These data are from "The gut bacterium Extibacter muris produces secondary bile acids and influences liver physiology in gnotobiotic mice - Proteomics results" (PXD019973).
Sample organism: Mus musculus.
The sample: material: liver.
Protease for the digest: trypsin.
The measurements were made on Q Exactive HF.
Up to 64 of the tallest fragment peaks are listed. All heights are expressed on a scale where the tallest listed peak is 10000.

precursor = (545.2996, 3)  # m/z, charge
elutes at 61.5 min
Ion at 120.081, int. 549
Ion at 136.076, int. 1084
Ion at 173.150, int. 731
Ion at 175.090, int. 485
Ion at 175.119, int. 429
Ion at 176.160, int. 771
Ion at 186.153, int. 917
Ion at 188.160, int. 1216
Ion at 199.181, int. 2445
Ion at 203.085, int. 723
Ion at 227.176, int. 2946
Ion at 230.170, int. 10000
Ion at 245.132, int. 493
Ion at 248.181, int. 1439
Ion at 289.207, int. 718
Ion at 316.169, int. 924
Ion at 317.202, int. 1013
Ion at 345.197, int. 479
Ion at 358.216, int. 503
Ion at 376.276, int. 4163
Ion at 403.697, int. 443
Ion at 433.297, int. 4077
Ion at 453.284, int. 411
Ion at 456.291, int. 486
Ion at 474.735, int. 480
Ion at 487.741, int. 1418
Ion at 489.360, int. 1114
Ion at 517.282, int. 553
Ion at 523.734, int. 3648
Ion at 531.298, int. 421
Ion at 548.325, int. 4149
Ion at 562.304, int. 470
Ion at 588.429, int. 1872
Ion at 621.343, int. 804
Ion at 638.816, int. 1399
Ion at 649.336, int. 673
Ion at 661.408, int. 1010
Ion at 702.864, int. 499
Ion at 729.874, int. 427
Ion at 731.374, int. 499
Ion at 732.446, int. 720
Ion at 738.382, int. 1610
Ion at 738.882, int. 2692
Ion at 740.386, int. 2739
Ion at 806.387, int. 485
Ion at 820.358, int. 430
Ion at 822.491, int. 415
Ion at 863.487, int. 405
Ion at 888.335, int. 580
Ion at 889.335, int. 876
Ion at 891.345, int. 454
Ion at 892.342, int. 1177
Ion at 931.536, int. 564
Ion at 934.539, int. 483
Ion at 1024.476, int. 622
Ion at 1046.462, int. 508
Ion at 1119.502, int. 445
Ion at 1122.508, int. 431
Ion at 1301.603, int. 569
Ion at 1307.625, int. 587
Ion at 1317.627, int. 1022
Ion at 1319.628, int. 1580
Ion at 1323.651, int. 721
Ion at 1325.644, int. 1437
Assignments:
ion	m/z
y1	376.276
y2	489.360
y3	588.429
y5	822.491
b1	317.202
b4	562.304
b5	649.336
b8	1046.462
a1	289.207
a5	621.343
immonium Y	136.076
cleaved tag	230.170
First choice: (+229.16)-SSGTSYPDVLK(+229.16) with a sodium ion in place of a proton (+21.982 Da) (unlocalised) (prob. 90%)
Source protein: Serine protease 1 (PRSS1, P00760); Protein's organism: Bos taurus; Measured neutral mass: 1632.877 Da